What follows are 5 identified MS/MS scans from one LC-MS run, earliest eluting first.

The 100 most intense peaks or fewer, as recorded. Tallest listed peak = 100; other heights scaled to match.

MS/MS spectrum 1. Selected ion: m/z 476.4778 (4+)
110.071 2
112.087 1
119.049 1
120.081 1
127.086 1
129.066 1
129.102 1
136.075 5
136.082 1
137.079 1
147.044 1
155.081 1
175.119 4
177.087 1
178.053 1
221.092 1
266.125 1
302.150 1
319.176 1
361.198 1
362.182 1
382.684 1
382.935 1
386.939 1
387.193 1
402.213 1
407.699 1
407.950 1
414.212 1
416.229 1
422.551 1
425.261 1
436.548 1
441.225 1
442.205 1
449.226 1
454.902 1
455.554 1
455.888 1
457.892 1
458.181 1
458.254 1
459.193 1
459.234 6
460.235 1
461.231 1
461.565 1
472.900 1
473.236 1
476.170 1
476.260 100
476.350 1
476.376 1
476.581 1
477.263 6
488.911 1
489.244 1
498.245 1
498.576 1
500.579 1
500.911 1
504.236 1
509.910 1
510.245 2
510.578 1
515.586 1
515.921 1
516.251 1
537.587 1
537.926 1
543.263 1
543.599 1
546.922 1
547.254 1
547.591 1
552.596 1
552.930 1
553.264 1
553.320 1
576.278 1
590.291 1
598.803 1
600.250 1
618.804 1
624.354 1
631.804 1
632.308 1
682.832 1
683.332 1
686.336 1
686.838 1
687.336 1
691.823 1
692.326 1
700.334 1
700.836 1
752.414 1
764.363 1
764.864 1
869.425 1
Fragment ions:
177.087  y2+
504.236  y5+
221.092  b2+
600.250  b5+
869.425  b8+
631.804  b11++
700.334  b12++
764.363  b13++
509.910  b13+++
552.596  b14+++
576.278  b15+++
691.823  b12-NH3++
110.071  imm H
136.075  imm Y
137.079  imm Y 13C
510.245  b13+++ 13C
510.578  b13+++ 13C2
552.930  b14+++ 13C
553.264  b14+++ 13C2
632.308  b11++ 13C
692.326  b12-NH3++ 13C
700.836  b12++ 13C
764.864  b13++ 13C
Candidates, best first:
- YGQHNIGVHQQHQQAAS | almost certain
Modified residues: none
Protein's organism: Brassica napus
Residues whose order the peaks leave open: Y1-G2, Q3-N5, I6-V8, H9-Q11, A16-S17

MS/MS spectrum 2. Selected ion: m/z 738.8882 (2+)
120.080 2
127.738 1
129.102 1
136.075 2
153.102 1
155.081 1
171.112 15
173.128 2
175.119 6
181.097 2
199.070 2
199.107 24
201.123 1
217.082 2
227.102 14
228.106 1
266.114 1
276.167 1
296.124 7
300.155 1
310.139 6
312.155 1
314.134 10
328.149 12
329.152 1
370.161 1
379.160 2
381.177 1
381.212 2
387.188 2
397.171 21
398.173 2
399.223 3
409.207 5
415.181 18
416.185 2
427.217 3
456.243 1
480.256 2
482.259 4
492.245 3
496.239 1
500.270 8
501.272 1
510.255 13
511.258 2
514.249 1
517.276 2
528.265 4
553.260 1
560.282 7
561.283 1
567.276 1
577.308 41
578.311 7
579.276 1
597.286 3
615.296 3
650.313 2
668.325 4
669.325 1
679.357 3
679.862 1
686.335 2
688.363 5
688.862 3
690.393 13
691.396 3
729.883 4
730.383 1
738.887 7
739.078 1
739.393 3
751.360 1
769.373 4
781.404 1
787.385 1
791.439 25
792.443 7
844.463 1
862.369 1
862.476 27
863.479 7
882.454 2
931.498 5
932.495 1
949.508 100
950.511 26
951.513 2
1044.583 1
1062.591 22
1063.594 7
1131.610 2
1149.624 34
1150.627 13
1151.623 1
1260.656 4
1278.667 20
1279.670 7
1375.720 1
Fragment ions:
175.119  y1+
276.167  y2+
480.256  y4+
577.308  y5+
690.393  y6+
791.439  y7+
862.476  y8+
949.508  y9+
1062.591  y10+
1149.624  y11+
1278.667  y12+
1375.720  y13+
688.363  y13++
199.107  b2+
328.149  b3+
415.181  b4+
528.265  b5+
615.296  b6+
686.335  b7+
787.385  b8+
560.282  y5-NH3+
844.463  y8-H2O+
931.498  y9-H2O+
1044.583  y10-H2O+
1131.610  y11-H2O+
1260.656  y12-H2O+
679.357  y13-H2O++
181.097  b2-H2O+
310.139  b3-H2O+
397.171  b4-H2O+
510.255  b5-H2O+
597.286  b6-H2O+
668.325  b7-H2O+
769.373  b8-H2O+
882.454  b9-H2O+
171.112  a2+
300.155  a3+
387.188  a4+
500.270  a5+
729.883  parent-H2O++
738.887  parent++
155.081  PG internal
173.128  SI-CO internal
199.070  ES-H2O internal
201.123  SI internal
217.082  ES internal
227.102  PE internal
296.124  PES-H2O internal
314.134  PES internal
427.217  PESI internal
514.249  PESIS internal
120.080  imm F
228.106  PE internal 13C
329.152  b3+ 13C
398.173  b4-H2O+ 13C
416.185  b4+ 13C
501.272  a5+ 13C
511.258  b5-H2O+ 13C
561.283  y5-NH3+ 13C
578.311  y5+ 13C
669.325  b7-H2O+ 13C
679.862  y13-H2O++ 13C
688.862  y13++ 13C
691.396  y6+ 13C
730.383  parent-H2O++ 13C
739.393  parent++ 13C
792.443  y7+ 13C
863.479  y8+ 13C
932.495  y9-H2O+ 13C
950.511  y9+ 13C
951.513  y9+ 13C2
1063.594  y10+ 13C
1150.627  y11+ 13C
1151.623  y11+ 13C2
1279.670  y12+ 13C
Candidates, best first:
- TPESISATLPGFTR | almost certain
Modified residues: none
Residues whose order the peaks leave open: G11-F12

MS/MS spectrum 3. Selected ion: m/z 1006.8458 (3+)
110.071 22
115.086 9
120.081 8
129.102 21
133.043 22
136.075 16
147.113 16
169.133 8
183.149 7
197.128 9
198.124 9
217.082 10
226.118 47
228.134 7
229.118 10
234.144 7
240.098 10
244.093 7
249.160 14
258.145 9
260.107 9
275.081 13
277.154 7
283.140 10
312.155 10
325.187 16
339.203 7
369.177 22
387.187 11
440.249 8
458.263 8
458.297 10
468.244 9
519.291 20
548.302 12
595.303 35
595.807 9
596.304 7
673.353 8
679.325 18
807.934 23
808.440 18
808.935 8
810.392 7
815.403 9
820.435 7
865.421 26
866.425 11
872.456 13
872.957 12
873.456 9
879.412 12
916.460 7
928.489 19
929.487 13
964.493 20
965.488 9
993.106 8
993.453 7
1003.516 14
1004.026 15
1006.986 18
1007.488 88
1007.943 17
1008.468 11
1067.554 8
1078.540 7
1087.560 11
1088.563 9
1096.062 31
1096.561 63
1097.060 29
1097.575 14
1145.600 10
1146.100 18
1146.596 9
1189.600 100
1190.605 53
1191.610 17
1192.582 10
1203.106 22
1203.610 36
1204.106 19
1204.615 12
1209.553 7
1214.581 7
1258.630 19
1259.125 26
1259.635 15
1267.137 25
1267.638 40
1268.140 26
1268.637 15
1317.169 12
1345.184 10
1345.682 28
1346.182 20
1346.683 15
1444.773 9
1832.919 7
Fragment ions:
147.113  y1+
234.144  y2+
548.302  y5+
807.934  y16++
872.456  y17++
1003.516  y19++
1067.554  y20++
1096.062  y21++
1145.600  y22++
1203.106  y23++
1267.137  y24++
1345.184  y26++
217.082  b2+
387.187  b4+
129.102  y1-H2O+
1087.560  y21-NH3++
1258.630  y24-NH3++
312.155  b3-H2O+
369.177  b4-H2O+
468.244  b5-H2O+
810.392  b8-H2O+
258.145  SIG internal
260.107  AMG internal
136.075  imm Y
808.440  y16++ 13C
808.935  y16++ 13C2
872.957  y17++ 13C
873.456  y17++ 13C2
1004.026  y19++ 13C
1096.561  y21++ 13C
1097.060  y21++ 13C2
1146.100  y22++ 13C
1146.596  y22++ 13C2
1203.610  y23++ 13C
1204.106  y23++ 13C2
1204.615  y23++ 13C3
1259.125  y24-NH3++ 13C
1259.635  y24-NH3++ 13C2
1267.638  y24++ 13C
1268.140  y24++ 13C2
1268.637  y24++ 13C3
1345.682  y26++ 13C
1346.182  y26++ 13C2
1346.683  y26++ 13C3
Candidates, best first:
- ESIGVQDVGQYVEPRPVSTAAMGVSVQSK | almost certain
Modified residues: none
Residues whose order the peaks leave open: E1-S2, Y11-V12, P14-V24, S25-Q27

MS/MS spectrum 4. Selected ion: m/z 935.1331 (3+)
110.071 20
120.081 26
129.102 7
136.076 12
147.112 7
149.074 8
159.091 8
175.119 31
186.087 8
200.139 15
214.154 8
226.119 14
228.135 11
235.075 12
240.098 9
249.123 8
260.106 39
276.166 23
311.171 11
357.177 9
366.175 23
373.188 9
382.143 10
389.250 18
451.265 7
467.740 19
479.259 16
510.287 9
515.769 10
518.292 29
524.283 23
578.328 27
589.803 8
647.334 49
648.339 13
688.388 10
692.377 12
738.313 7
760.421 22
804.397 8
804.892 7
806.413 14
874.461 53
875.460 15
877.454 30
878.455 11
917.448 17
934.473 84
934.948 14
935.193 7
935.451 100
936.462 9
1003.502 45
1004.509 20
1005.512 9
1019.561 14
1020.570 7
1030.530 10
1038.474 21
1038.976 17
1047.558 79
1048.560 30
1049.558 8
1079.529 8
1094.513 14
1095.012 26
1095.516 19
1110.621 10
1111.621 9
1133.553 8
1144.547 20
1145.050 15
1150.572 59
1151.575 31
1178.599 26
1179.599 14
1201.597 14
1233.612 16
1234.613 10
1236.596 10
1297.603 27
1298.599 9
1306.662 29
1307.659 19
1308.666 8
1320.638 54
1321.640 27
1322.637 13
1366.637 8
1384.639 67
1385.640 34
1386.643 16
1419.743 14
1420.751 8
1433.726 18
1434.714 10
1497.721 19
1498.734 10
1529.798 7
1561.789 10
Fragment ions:
175.119  y1+
276.166  y2+
389.250  y3+
518.292  y4+
647.334  y5+
760.421  y6+
874.461  y7+
1003.502  y8+
1150.572  y9+
1297.603  y10+
1384.639  y11+
1497.721  y12+
366.175  b3+
479.259  b4+
578.328  b5+
692.377  b6+
806.413  b7+
877.454  b8+
467.740  b9++
1047.558  b10+
524.283  b10++
1178.599  b11+
589.803  b11++
1306.662  b12+
1419.743  b13+
1133.553  y9-NH3+
1233.612  y10-CH4SO+
1320.638  y11-CH4SO+
1366.637  y11-H2O+
1433.726  y12-CH4SO+
1561.789  y13-CH4SO+
804.397  y13-H2O++
917.448  b9-NH3+
1030.530  b10-NH3+
515.769  b10-NH3++
451.265  a4+
1019.561  a10+
186.087  NA internal
200.139  NI-CO internal
228.135  NI internal
235.075  SM[Oxidation] internal
260.106  MQ internal
357.177  ENI internal
373.188  IMQ internal
382.143  SM[Oxidation]F internal
110.071  imm H
120.081  imm F
648.339  y5+ 13C
804.892  y13-H2O++ 13C
875.460  y7+ 13C
878.455  b8+ 13C
1004.509  y8+ 13C
1005.512  y8+ 13C2
1020.570  a10+ 13C
1048.560  b10+ 13C
1049.558  b10+ 13C2
1151.575  y9+ 13C
1179.599  b11+ 13C
1234.613  y10-CH4SO+ 13C
1298.599  y10+ 13C
1307.659  b12+ 13C
1308.666  b12+ 13C2
1321.640  y11-CH4SO+ 13C
1322.637  y11-CH4SO+ 13C2
1385.640  y11+ 13C
1386.643  y11+ 13C2
1420.751  b13+ 13C
1498.734  y12+ 13C
Candidates, best first:
- LDHLVNNAGIMQISM[Oxidation]FENIEEITR | almost certain
Modified residues: oxidation on M15
Residues whose order the peaks leave open: L1-H3

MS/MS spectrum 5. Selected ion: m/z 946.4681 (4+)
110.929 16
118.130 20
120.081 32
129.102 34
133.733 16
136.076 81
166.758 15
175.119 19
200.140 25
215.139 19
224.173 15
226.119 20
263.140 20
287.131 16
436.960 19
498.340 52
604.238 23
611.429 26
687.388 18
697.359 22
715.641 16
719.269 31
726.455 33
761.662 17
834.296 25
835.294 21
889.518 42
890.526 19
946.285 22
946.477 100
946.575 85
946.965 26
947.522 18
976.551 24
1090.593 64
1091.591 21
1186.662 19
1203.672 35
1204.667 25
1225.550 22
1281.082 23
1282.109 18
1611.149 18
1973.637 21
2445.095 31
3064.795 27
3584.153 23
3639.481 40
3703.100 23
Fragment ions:
175.119  y1+
498.340  y4+
611.429  y5+
726.455  y6+
889.518  y7+
976.551  y8+
1090.593  y9+
1203.672  y10+
604.238  b5+
719.269  b6+
834.296  b7+
1186.662  y10-NH3+
1225.550  b22-NH3++
946.477  parent++++
226.119  PQ internal
263.140  VY internal
136.076  imm Y
835.294  b7+ 13C
890.526  y7+ 13C
1091.591  y9+ 13C
1204.667  y10+ 13C
Candidates, best first:
- C[Carbamidomethyl]TDNLDDPSNADVYKPQLGYISILNSYDLPILR | highly likely
Modified residues: carbamidomethylation on C1
Residues whose order the peaks leave open: C1-L5, P8-I23, P30-L32

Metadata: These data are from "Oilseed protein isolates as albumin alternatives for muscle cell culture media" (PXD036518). Sample details: organism: Brassica napus; material: rapeseed protein isolate; extract: alkaline extraction, acid precipitation, soluble at pH 7.2, ultrafiltration 3 kDa. The sample was digested using trypsin. MS instrument: Orbitrap Exploris 480 | fragmentation: HCD.